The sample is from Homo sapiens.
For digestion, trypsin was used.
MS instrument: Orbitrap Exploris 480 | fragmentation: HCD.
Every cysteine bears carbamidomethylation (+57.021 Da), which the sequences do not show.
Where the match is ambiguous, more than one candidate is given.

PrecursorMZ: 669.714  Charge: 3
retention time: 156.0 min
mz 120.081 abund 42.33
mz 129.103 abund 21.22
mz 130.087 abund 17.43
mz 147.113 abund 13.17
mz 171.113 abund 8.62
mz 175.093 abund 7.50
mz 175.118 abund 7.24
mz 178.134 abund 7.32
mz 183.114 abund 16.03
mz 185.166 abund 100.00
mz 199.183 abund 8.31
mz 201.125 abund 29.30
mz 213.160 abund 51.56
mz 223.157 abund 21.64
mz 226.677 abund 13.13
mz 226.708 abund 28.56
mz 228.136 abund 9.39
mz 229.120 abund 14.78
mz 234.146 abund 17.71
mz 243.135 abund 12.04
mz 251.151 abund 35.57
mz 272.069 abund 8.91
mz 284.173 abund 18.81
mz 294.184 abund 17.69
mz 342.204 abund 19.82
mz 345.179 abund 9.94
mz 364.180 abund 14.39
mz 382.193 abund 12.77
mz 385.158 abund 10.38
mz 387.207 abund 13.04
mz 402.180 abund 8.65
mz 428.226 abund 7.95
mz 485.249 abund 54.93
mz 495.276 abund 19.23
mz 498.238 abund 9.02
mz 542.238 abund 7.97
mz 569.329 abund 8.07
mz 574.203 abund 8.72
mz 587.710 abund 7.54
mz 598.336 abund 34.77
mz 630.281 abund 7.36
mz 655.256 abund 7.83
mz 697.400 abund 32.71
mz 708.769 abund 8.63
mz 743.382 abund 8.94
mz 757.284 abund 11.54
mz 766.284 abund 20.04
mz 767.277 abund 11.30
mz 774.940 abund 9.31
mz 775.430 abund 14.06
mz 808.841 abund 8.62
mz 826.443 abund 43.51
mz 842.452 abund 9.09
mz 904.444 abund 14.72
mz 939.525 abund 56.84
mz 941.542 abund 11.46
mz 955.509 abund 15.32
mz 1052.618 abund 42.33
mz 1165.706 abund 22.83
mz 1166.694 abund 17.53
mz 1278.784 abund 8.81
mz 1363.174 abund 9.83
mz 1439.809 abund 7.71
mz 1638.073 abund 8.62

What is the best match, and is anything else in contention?
1. LVEVQCLLLLEVLGGSHK | secure

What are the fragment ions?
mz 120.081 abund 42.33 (unknown)
mz 129.103 abund 21.22 (y1-18)
mz 130.087 abund 17.43 (y1-17)
mz 147.113 abund 13.17 (y1)
mz 171.113 abund 8.62 (int(LG))
mz 175.093 abund 7.50 (unknown)
mz 175.118 abund 7.24 (unknown)
mz 178.134 abund 7.32 (unknown)
mz 183.114 abund 16.03 (unknown)
mz 185.166 abund 100.00 (a2)
mz 199.183 abund 8.31 (unknown)
mz 201.125 abund 29.30 (int(VE-28))
mz 213.160 abund 51.56 (b2)
mz 223.157 abund 21.64 (unknown)
mz 226.677 abund 13.13 (unknown)
mz 226.708 abund 28.56 (unknown)
mz 228.136 abund 9.39 (int(VQ))
mz 229.120 abund 14.78 (int(VE))
mz 234.146 abund 17.71 (unknown)
mz 243.135 abund 12.04 (int(LE))
mz 251.151 abund 35.57 (unknown)
mz 272.069 abund 8.91 (unknown)
mz 284.173 abund 18.81 (y2)
mz 294.184 abund 17.69 (unknown)
mz 342.204 abund 19.82 (b3)
mz 345.179 abund 9.94 (unknown)
mz 364.180 abund 14.39 (unknown)
mz 382.193 abund 12.77 (unknown)
mz 385.158 abund 10.38 (unknown)
mz 387.207 abund 13.04 (int(CLL))
mz 402.180 abund 8.65 (int(QCL))
mz 428.226 abund 7.95 (y4)
mz 485.249 abund 54.93 (y5)
mz 495.276 abund 19.23 (unknown)
mz 498.238 abund 9.02 (unknown)
mz 542.238 abund 7.97 (unknown)
mz 569.329 abund 8.07 (b5)
mz 574.203 abund 8.72 (unknown)
mz 587.710 abund 7.54 (unknown)
mz 598.336 abund 34.77 (y6)
mz 630.281 abund 7.36 (unknown)
mz 655.256 abund 7.83 (unknown)
mz 697.400 abund 32.71 (y7)
mz 708.769 abund 8.63 (unknown)
mz 743.382 abund 8.94 (unknown)
mz 757.284 abund 11.54 (unknown)
mz 766.284 abund 20.04 (unknown)
mz 767.277 abund 11.30 (unknown)
mz 774.940 abund 9.31 (y14-18^2+)
mz 775.430 abund 14.06 (y14-17^2+)
mz 808.841 abund 8.62 (unknown)
mz 826.443 abund 43.51 (y8)
mz 842.452 abund 9.09 (b7)
mz 904.444 abund 14.72 (unknown)
mz 939.525 abund 56.84 (y9)
mz 941.542 abund 11.46 (unknown)
mz 955.509 abund 15.32 (unknown)
mz 1052.618 abund 42.33 (y10)
mz 1165.706 abund 22.83 (y11)
mz 1166.694 abund 17.53 (unknown)
mz 1278.784 abund 8.81 (y12)
mz 1363.174 abund 9.83 (unknown)
mz 1439.809 abund 7.71 (unknown)
mz 1638.073 abund 8.62 (unknown)

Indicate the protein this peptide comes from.
Stalled ribosome sensor GCN1 (GCN1, Q92616), residues 142 to 159.

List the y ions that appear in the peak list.
y1, y2, y4, y5, y6, y7, y8, y9, y10, y11 and y12.